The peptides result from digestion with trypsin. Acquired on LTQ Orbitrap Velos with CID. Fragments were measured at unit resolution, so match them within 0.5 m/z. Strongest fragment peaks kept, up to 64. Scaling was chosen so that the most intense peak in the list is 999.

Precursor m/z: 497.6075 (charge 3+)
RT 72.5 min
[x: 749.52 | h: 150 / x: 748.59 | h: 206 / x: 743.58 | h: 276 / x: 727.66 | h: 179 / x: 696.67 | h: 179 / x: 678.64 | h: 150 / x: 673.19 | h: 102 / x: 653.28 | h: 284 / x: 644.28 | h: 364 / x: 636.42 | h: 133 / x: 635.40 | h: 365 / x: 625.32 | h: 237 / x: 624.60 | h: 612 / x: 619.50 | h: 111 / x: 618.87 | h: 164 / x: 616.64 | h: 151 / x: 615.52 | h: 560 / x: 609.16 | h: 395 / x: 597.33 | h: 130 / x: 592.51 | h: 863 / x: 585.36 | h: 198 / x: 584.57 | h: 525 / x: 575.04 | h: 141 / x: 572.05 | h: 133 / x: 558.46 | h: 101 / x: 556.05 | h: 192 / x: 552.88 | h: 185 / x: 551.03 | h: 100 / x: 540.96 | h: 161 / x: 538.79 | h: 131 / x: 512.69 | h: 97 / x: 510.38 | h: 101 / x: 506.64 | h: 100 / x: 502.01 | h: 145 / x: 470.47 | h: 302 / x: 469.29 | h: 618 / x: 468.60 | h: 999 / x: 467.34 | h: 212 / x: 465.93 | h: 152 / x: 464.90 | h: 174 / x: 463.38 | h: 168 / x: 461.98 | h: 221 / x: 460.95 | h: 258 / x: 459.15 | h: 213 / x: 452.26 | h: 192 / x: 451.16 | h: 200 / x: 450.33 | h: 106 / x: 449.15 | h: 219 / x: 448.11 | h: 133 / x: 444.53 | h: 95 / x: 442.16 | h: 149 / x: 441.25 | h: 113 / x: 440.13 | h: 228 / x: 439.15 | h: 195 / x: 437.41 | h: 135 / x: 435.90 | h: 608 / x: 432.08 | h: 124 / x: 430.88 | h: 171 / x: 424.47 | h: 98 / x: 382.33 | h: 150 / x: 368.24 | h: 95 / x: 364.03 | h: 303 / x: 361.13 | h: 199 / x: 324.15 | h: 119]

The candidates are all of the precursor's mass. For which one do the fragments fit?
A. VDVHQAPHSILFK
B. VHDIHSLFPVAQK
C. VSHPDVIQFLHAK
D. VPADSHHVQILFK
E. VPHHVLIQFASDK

C = VSHPDVIQFLHAK.

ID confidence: high, 90%
Peak labels: y4 468.60 | y5 615.52 | y6 743.58 | y10(2+) 584.57 | y11(3+) 435.90 | y12(2+) 696.67 | b6 635.40 | b7 748.59 | b12(2+) 673.19 | y5 isotope 616.64 | b6 isotope 636.42